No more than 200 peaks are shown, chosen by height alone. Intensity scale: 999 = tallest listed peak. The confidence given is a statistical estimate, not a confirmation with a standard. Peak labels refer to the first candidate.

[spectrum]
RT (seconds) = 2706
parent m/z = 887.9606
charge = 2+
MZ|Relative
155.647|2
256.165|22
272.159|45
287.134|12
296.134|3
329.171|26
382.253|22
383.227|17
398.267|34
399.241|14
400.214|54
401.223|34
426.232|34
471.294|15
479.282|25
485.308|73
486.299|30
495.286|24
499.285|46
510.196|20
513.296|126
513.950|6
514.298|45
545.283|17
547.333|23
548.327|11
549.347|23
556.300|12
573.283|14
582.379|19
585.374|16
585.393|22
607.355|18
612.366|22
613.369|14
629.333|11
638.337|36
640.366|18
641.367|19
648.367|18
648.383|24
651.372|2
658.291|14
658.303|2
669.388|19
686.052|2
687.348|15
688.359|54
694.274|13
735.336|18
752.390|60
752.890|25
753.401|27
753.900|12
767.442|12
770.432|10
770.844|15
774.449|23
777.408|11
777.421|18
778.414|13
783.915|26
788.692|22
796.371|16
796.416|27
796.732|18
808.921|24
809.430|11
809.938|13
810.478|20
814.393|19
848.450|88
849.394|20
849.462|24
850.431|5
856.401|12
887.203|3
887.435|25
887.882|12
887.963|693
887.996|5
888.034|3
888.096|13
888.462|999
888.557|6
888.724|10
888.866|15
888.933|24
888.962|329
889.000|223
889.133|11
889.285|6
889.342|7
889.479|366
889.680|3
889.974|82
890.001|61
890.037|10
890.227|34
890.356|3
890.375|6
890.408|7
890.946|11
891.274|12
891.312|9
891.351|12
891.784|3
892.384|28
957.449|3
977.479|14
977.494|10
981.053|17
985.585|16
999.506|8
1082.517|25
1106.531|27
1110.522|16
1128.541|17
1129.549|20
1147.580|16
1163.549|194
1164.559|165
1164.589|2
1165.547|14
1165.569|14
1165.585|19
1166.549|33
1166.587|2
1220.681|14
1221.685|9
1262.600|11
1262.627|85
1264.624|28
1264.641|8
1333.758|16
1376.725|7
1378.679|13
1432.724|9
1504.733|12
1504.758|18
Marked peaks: [(547.333, "y4"), (648.383, "y5"), (777.421, "y6"), (848.450, "y7"), (977.494, "y8"), (1106.531, "y9"), (1163.549, "y10"), (1262.627, "y11"), (688.359, "y12++"), (1432.724, "y13"), (752.390, "y14++"), (808.921, "y15++"), (272.159, "b3"), (400.214, "b5"), (513.296, "b6"), (612.366, "b7"), (669.388, "b8"), (382.253, "y3-H2O"), (573.283, "y10-H2O++"), (495.286, "b6-H2O"), (651.372, "b8-H2O"), (887.963, "precursor++"), (256.165, "int. AIA"), (401.223, "int. FRP"), (514.298, "b6 M+1"), (613.369, "b7 M+1"), (752.890, "y14++ M+1"), (809.430, "y15++ M+1"), (809.938, "y15++ M+2"), (1164.559, "y10 M+1"), (1165.569, "y10 M+2")]
Peptide: SAIAGLVGEEAETFRPK
ID confidence: 0.99
Other contenders: none
Mass error: -11.0 ppm
Explained intensity: 35%
Bond coverage: 12 of 16
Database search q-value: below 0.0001
Peptide ends: one end was not made by the enzyme

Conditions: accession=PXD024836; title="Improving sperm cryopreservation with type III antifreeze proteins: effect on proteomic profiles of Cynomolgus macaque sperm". Recorded for this sample: organism: Macaca fascicularis; material: sperm. Proteolytic enzyme: trypsin. Data were collected on timsTOF Pro.